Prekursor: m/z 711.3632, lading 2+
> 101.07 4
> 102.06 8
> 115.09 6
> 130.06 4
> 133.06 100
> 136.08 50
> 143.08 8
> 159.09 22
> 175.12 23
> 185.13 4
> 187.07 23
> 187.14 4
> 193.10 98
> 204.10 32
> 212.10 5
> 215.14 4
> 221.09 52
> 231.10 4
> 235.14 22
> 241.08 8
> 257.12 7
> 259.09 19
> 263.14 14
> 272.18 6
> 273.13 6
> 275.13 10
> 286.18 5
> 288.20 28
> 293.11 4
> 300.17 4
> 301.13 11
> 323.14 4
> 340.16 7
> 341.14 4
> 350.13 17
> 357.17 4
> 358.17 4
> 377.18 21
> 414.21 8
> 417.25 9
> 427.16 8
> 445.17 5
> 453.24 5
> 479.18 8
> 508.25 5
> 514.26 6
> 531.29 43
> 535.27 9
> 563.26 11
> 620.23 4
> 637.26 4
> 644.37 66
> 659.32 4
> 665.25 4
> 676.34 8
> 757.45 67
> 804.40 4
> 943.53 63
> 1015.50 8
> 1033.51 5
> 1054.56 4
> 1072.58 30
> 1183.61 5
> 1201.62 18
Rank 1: GYEEWLLNELR - 0.45; alternatively GYEEWLLNEIR - 0.45
Matched peaks (top candidate):
| m/z | ion |
|---|---|
| 175.12 | y1 +R |
| 288.20 | y2 +L |
| 417.25 | y3 +E |
| 531.29 | y4 +N |
| 644.37 | y5 +L |
| 757.45 | y6 +L |
| 943.53 | y7 +W |
| 1072.58 | y8 +E |
| 1201.62 | y9 +E |
| 221.09 | b2 +GY |
| 350.13 | b3 +E |
| 479.18 | b4 +E |
| 665.25 | b5 +W |
| 514.26 | y4-NH3 |
| 1054.56 | y8-H2O |
| 1183.61 | y9-H2O |
| 193.10 | a2 |
| 637.26 | a5 |
| 231.10 | internal-EE-CO |
| 241.08 | internal-EE-H2O |
| 259.09 | internal-EE |
| 272.18 | internal-WL-CO |
| 293.11 | internal-YE |
| 300.17 | internal-WL |
| 357.17 | internal-LNE |
| 102.06 | E immonium |
| 136.08 | Y immonium |
| 159.09 | W immonium |

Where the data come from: Species: Xenopus laevis. Proteins were subjected to digestion with trypsin. The peptides were measured on Q Exactive Plus.